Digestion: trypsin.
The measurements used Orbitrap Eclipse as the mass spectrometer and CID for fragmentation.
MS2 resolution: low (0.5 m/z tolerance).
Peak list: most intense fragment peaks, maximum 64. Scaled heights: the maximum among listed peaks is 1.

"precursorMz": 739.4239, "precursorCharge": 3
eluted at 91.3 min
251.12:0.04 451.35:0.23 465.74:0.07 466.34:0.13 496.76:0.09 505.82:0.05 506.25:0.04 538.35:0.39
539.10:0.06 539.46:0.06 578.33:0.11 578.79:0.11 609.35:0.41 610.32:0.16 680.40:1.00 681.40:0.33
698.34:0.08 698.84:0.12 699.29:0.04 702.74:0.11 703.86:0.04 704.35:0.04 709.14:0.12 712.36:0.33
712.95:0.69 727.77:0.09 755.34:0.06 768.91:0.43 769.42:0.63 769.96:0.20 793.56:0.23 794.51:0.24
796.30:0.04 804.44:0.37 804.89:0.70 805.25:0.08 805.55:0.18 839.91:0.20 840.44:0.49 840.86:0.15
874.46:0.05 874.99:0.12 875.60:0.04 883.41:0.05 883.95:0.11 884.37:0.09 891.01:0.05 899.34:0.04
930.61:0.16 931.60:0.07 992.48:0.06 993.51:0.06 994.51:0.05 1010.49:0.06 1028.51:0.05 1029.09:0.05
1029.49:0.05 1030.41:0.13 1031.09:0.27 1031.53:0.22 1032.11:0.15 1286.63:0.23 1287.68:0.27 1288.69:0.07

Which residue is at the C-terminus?
Lysine [K].

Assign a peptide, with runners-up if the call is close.
(+304.21)-DQTLFTYLHLAASK(+304.21)
How sure: very high
Other possibilities: none found

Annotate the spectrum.
451.35 y1 | 465.74 y6++ | 505.82 b6++ | 538.35 y2 | 578.33 b7-H2O++ | 609.35 y3 | 610.32 y3 M+1 | 680.40 y4 | 681.40 y4 M+1 | 712.36 b9++ | 727.77 y10++ | 769.42 b10++ | 793.56 y5 | 804.89 b11++ | 840.44 b12++ | 874.46 b13-H2O++ | 883.95 b13++ | 930.61 y6 | 931.60 y6 M+1 | 992.48 b6-H2O | 993.51 b6-NH3 | 1010.49 b6 | 1286.63 b8

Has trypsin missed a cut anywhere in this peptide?
No site was missed.

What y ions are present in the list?
y1, y2, y3, y4, y5, y6 and y10.

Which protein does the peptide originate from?
Alanine dehydrogenase (KY5_1673c, A0A291Q4N1), residues 88 to 101.